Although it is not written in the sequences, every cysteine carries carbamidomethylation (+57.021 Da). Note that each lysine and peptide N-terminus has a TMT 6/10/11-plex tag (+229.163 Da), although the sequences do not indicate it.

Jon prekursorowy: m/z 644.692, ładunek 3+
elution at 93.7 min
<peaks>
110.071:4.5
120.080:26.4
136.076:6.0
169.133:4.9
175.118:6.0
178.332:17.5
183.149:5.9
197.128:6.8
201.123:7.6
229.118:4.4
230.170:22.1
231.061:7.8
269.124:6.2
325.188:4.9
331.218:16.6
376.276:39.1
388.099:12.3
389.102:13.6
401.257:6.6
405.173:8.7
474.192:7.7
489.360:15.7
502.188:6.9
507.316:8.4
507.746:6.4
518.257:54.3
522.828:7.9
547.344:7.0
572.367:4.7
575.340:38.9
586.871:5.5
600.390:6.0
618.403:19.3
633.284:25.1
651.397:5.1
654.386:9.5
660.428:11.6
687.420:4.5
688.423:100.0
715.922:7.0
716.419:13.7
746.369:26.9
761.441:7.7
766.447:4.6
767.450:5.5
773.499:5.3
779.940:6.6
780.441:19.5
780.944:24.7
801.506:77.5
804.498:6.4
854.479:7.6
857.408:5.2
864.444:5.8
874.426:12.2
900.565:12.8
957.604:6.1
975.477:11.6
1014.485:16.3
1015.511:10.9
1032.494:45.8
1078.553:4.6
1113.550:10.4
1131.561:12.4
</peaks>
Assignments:
  688.423 b4
  801.506 b5
  518.257 y4
  1032.494 y9
  575.340 b3
  746.369 y6
  120.080 Imm-F
  633.284 y5
  230.170 cleaved tag
  331.218 b1
  1014.485 y9-H2O
  1131.561 y10
  874.426 y7
  660.428 a4
  975.477 y8
  1113.550 y10-H2O
  405.173 y3
  231.061 y2-H2O
  201.123 int(ID-CO)
  547.344 a3
  507.746 y9-H2O++
  957.604 b7
  857.408 y7-NH3
  229.118 int(ID)
What it could be:
* TPFLLVGTQIDLRDD, probability 99%
Modified residues: only the fixed ones | Molecular formula: C84[13C]4H143N20[15N]O27 | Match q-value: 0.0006 | Protein: Cell division control protein 42 homolog (CDC42, P60953) | Taxon: Homo sapiens

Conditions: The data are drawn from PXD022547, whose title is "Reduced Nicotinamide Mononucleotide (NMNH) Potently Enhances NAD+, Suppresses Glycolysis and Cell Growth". Source organism: Homo sapiens. The sample: material: cultured cells. Enzyme used for proteolysis: trypsin. Recorded with HCD fragmentation (instrument: Orbitrap Fusion Lumos).